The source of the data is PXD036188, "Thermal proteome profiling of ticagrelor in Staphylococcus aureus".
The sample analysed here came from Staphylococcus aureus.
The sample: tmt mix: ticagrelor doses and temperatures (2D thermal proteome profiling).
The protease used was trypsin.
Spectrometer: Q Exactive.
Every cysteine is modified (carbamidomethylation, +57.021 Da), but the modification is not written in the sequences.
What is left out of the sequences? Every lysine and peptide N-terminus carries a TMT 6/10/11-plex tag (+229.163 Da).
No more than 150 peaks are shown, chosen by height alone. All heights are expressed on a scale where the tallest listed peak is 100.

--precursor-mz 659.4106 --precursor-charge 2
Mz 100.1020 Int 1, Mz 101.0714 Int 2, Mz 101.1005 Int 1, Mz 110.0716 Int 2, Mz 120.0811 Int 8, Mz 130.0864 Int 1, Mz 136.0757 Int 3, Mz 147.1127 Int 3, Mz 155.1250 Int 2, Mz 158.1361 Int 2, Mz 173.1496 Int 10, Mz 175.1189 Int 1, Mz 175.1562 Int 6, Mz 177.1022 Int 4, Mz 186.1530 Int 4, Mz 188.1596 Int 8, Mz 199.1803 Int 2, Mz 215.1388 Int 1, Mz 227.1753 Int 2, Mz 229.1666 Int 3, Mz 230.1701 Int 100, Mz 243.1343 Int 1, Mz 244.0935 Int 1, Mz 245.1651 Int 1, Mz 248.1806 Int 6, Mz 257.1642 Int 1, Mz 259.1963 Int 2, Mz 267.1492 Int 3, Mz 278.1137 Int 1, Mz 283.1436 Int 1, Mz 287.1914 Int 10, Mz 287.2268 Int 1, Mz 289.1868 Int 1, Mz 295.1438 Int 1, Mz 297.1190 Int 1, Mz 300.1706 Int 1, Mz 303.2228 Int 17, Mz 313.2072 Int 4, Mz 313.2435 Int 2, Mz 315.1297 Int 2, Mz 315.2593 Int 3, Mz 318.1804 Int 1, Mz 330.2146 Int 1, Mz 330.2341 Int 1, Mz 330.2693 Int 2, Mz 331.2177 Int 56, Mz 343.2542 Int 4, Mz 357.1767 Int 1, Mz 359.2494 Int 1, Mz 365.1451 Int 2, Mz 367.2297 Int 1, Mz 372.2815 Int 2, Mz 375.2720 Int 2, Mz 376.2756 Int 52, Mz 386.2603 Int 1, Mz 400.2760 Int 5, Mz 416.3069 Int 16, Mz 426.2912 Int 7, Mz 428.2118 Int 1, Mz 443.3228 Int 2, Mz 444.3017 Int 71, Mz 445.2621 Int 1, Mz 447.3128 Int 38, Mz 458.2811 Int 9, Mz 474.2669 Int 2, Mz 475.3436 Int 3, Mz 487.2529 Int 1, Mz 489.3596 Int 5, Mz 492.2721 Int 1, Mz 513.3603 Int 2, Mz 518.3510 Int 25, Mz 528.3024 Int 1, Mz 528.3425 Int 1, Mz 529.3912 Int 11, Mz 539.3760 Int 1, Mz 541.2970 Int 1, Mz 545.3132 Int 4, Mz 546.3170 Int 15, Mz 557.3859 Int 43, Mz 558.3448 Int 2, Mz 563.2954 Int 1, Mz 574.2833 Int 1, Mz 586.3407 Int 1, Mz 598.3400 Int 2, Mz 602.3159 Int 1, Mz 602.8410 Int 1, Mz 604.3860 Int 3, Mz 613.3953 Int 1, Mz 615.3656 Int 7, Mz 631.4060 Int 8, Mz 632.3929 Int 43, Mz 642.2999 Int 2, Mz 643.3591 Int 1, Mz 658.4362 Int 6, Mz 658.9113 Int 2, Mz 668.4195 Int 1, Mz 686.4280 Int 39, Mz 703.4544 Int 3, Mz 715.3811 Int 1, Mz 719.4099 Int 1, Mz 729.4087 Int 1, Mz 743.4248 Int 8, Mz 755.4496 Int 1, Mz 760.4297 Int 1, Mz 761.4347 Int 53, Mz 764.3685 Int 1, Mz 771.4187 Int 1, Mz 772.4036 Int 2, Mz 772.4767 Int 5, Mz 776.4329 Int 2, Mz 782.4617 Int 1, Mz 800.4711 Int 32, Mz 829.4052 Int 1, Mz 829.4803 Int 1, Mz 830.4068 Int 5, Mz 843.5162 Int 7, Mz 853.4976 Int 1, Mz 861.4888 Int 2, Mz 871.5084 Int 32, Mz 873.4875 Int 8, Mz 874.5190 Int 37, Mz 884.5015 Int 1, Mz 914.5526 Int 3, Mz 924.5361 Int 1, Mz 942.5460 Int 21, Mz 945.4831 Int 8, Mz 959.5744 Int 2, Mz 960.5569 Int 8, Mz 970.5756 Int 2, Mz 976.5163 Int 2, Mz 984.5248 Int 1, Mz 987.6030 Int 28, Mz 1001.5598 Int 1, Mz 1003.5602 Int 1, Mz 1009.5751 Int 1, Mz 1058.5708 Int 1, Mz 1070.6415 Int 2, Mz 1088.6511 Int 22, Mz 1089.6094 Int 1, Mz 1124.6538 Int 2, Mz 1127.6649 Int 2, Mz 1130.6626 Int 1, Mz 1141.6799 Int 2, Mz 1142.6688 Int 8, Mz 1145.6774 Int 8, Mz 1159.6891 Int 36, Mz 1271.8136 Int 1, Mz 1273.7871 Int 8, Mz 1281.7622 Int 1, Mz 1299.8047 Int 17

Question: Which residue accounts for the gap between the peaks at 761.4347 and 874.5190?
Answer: Taking the difference yields 113.0843, in agreement with leucine or isoleucine (L/I), residue mass 113.0841.

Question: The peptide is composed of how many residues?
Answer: The peptide has 8 residues.

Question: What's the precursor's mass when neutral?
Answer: 1316.807 Da = 2 × (m/z − 1.00728).

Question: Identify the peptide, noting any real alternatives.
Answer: TLIENAAK
Certainty: 99%

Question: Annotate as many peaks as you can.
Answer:
199.1803 LI-CO internal
215.1388 IE-CO internal
227.1753 LI internal
230.1701 cleaved tag
243.1343 IE internal
244.0935 EN internal
297.1190 ENA-H2O internal
303.2228 a1
315.1297 ENA internal
331.2177 b1
357.1767 IEN internal
359.2494 y1-NH3
376.2756 y1
416.3069 a2
426.2912 b2-H2O
428.2118 IENA internal
444.3017 b2
447.3128 y2
518.3510 y3
529.3912 a3
539.3760 b3-H2O
557.3859 b3
615.3656 y4-NH3
632.3929 y4
658.4362 a4
668.4195 b4-H2O
686.4280 b4
743.4248 y5-H2O
761.4347 y5
772.4767 a5
782.4617 b5-H2O
800.4711 b5
843.5162 a6
853.4976 b6-H2O
871.5084 b6
874.5190 y6
914.5526 a7
924.5361 b7-H2O
942.5460 b7
970.5756 y7-NH3
987.6030 y7